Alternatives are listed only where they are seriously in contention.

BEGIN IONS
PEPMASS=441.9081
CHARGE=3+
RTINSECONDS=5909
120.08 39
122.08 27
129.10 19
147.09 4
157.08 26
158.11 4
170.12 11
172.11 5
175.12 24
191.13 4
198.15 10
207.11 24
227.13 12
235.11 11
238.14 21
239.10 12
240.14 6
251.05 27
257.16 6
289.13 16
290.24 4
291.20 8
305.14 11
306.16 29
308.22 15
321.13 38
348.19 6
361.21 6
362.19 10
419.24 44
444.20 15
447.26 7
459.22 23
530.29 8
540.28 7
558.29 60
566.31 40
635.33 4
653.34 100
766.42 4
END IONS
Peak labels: 653.34 is y5, 558.29 is b5, 419.24 is y3, 566.31 is y4, 120.08 is Imm-F, 306.16 is y2, 207.11 is internal-SF-CO, 175.12 is y1, 459.22 is b4, 235.11 is internal-SF, 530.29 is a5, 540.28 is b5-H2O, 447.26 is internal-VLSF, 348.19 is internal-LSF, 257.16 is b2, 635.33 is y5-H2O, 766.42 is y6
Likeliest peptide: KQSDVLSFIMR
Assignment confidence: 99%
Not ruled out: none found
Elemental formula: C58H98N16O17S | Explained intensity: 59% | Cleavages seen: 8 of 10 | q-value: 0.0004

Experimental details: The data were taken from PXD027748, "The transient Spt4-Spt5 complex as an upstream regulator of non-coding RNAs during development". Material from Paramecium tetraurelia was analysed. Sample conditions: material: whole-cell extract; time: beginning of sexual cycle (meiosis); medium: WGP medium, then starved; extract: anti-FLAG immunoprecipitate. The digest was prepared with trypsin. What were the spectra measured on? Q Exactive.